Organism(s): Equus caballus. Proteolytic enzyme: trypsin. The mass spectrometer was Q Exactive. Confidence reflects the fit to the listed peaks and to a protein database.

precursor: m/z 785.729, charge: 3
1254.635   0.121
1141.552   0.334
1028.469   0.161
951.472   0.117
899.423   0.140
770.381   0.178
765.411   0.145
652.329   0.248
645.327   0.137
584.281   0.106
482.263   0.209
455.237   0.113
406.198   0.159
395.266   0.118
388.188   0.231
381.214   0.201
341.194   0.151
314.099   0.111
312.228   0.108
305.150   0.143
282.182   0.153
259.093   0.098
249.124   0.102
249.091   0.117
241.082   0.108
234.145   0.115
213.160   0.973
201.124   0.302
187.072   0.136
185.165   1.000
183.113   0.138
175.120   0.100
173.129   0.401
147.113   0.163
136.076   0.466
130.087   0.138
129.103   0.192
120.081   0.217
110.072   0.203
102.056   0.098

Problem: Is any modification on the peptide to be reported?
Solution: No, none to report.

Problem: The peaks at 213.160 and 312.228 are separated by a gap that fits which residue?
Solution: Spacing 99.068 -> valine (V), residue mass 99.068.

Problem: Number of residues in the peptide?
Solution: It has 21 residues.

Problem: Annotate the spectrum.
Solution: 147.113 -> y1 | 341.194 -> y3 | 455.237 -> y4 | 584.281 -> y5 | 770.381 -> y7 | 899.423 -> y8 | 1028.469 -> y9 | 1141.552 -> y10 | 1254.635 -> y11 | 213.160 -> b2 | 312.228 -> b3 | 129.103 -> y1-H2O | 130.087 -> y1-NH3 | 395.266 -> b4-H2O | 185.165 -> a2 | 173.129 -> int. VT-CO | 183.113 -> int. VT-H2O | 201.124 -> int. VT | 241.082 -> int. EE-H2O | 259.093 -> int. EE | 102.056 -> imm E | 110.072 -> imm H

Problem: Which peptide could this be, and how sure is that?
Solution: VLVTVEEDDTILEESVENHGK - firm, 99%

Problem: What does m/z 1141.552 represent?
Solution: The ion at m/z 1141.552 is y10, corresponding to the last 10 residues (LEESVENHGK), charge 1+.